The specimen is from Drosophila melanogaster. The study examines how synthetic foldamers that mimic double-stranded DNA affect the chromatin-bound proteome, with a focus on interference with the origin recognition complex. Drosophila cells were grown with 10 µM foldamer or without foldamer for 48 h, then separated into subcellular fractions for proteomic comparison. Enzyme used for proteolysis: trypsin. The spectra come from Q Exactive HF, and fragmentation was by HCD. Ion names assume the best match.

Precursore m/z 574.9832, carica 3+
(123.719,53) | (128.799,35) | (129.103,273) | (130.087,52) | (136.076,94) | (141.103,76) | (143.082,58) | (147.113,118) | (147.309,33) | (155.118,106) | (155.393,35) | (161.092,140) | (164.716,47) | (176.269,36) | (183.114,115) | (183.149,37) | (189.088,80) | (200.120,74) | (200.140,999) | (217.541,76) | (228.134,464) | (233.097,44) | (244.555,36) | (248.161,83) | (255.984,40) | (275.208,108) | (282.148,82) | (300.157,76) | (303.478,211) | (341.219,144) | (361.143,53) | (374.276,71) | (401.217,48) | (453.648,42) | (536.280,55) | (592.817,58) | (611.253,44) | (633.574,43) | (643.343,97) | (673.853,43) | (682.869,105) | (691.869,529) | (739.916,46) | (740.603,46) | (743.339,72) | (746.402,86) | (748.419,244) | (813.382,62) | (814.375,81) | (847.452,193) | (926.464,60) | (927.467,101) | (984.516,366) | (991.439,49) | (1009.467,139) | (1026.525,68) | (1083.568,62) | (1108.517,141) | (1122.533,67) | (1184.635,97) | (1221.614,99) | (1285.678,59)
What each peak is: 129.103 (y1-H2O), 130.087 (y1-NH3), 147.113 (y1), 200.140 (a2), 228.134 (b2), 275.208 (y2), 300.157 (internal PTT), 341.219 (b3), 374.276 (y3), 536.280 (internal PTTVH), 592.817 (y10++), 643.343 (y11++), 682.869 (y12-H2O++), 691.869 (y12++), 746.402 (y6), 748.419 (y13++), 847.452 (y7), 984.516 (y8), 1184.635 (y10), 1285.678 (y11)
Peptide: NILPTTVHTNEEVKK, confident, 99%
Theoretical neutral mass: 1721.9312 Da
Matched intensity: 59%
Bond coverage: 10 of 14
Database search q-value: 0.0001
Protein match: FK506-binding protein 59 (Fkbp59, Q9VL78)
Location: 280-294
Species: Drosophila melanogaster
Residues the ladder does not order: N1-I2, T6-V7, N10-E12